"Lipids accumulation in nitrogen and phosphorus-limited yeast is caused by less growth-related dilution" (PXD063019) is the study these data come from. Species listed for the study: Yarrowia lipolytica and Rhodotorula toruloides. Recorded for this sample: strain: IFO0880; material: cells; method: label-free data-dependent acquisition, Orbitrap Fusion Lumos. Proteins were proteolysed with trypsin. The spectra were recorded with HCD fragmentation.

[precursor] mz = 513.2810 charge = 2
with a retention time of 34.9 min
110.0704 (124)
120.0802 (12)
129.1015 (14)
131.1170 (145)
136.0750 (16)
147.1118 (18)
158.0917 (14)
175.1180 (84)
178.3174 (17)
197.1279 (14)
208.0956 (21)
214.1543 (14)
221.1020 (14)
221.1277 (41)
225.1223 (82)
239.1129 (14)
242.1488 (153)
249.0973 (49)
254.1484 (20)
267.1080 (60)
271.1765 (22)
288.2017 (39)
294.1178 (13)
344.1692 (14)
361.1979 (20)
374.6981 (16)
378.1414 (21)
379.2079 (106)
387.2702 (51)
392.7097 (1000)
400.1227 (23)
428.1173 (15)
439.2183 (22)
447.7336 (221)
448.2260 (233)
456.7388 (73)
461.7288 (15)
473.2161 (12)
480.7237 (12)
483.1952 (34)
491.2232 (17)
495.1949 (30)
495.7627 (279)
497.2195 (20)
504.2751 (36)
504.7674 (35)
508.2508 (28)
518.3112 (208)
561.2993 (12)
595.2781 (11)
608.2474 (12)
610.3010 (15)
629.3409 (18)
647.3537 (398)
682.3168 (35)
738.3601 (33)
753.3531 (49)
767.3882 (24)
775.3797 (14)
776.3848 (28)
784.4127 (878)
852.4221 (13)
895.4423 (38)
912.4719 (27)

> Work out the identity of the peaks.
mz,ion
175.1180,y(1) +R
288.2017,y(2) +I
387.2702,y(3) +V
518.3112,y(4) +M
647.3537,y(5) +E
784.4127,y(6) +H
392.7097,y(6)++
912.4719,y(7) +Q
456.7388,y(7)++
242.1488,b(2) +LQ
379.2079,b(3) +H
508.2508,b(4) +E
738.3601,b(6) +MV
158.0917,y(1)-NH3
271.1765,y(2)-NH3
629.3409,y(5)-H2O
767.3882,y(6)-NH3
895.4423,y(7)-NH3
447.7336,y(7)-H2O++
448.2260,y(7)-NH3++
225.1223,b(2)-NH3
361.1979,b(3)-H2O
491.2232,b(4)-NH3
214.1543,a(2)
504.2751,prec-H2O++
504.7674,prec-NH3++
239.1129,int(HE-CO)
249.0973,int(HE-H2O)
267.1080,int(HE)
497.2195,int(HEMV)
110.0704,immonium H

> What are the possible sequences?
LQHEMVIR, 99%

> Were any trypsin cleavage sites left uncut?
There are none.

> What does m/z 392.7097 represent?
The peak at m/z 392.7097 comes from y(6)++, that is, the last 6 residues (HEMVIR), charge 2+.

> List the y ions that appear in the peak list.
y1, y2, y3, y4, y5, y6 and y7.